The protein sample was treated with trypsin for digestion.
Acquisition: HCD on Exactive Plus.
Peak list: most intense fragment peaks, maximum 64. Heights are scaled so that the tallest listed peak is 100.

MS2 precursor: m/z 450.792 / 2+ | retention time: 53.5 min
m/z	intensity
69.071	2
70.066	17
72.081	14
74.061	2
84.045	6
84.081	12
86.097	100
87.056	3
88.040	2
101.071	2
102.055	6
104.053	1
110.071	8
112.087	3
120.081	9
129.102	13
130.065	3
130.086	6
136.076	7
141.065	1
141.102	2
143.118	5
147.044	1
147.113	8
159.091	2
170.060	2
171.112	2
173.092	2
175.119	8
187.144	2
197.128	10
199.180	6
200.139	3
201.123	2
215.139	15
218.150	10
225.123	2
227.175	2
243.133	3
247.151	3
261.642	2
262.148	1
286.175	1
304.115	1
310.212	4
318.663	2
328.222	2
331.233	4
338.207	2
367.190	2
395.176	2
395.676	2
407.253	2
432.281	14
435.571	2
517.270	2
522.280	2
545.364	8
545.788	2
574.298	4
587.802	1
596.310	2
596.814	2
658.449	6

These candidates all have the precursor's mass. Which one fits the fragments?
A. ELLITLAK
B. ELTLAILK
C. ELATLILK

Candidate A. Ion types: b and y; matched: 7 for A, 3 for B and 3 for C.

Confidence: 99%
Identified fragments: imm(L/I) at 86.097, a2 at 215.139, y4 at 432.281, y1-H2O at 129.102, imm(K-NH3) at 84.081, y2 at 218.150, y1 at 147.113, y5 at 545.364, imm(E-H2O) at 84.045, a1 at 102.055, y1-NH3 at 130.086, internal LL-CO at 199.180, y6 at 658.449, y3 at 331.233, y2-H2O at 200.139, b2 at 243.133, b2-H2O at 225.123, imm(T) at 74.061, a3 at 328.222, internal LL at 227.175, b3-H2O at 338.207, y2-NH3 at 201.123, internal TLA at 286.175